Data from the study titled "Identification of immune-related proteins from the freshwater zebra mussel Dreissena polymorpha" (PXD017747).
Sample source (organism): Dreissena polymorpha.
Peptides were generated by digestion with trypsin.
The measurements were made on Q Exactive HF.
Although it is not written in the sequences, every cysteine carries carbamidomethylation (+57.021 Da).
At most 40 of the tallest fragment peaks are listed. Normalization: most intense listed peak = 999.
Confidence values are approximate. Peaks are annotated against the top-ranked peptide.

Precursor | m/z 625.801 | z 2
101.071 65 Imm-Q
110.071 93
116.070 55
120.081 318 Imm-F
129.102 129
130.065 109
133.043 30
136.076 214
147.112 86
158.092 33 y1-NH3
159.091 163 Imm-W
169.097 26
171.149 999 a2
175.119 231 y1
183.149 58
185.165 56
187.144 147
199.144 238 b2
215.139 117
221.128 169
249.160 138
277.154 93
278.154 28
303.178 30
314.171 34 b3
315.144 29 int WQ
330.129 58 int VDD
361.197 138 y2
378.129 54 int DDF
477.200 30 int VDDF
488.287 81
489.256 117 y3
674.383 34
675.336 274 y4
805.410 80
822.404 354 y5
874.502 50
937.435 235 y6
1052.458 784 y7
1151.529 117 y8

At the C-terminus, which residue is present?
Arginine [R].

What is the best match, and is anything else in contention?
{"VVDDFWQWR": "99%"}